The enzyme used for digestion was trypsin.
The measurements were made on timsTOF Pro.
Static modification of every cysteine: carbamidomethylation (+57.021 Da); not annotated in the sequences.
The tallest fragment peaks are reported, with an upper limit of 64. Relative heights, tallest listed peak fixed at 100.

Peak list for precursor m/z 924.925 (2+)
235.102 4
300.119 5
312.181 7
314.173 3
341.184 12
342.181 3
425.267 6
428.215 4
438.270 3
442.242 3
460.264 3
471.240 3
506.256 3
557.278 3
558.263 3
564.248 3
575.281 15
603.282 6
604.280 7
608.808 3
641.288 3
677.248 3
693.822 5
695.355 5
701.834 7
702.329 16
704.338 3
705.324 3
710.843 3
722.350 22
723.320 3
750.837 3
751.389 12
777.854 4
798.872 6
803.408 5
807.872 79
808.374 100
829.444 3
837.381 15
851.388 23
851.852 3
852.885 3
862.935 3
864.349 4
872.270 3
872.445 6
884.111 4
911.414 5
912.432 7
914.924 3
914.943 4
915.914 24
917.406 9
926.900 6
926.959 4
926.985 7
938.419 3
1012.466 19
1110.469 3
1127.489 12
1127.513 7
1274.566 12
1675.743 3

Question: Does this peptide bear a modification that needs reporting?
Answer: Nope.

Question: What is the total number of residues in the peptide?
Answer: It has 14 residues.

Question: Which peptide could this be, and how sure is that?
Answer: FSPDKFDTCYYIHR
Probability correct: 99%
Other contenders: n/a

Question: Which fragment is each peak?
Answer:
int SPD 300.12
y2 312.18
int PDK 341.18
y3 425.27
int SPDK 428.22
b5-H2O 557.28
b5-NH3 558.26
y8 2+ 564.25
b5 575.28
y10 2+ 701.83
b6-H2O 704.34
b6-NH3 705.32
b6 722.35
y11-NH3 2+ 750.84
y5 751.39
y12-H2O 2+ 798.87
y12 2+ 807.87
y12 2+ M+1 808.37
b7 837.38
y13 2+ 851.39
y6 911.41
prec-H2O 2+ 915.91
b8 938.42
y7 1012.47
y8-NH3 1110.47
y8 1127.49
y9 1274.57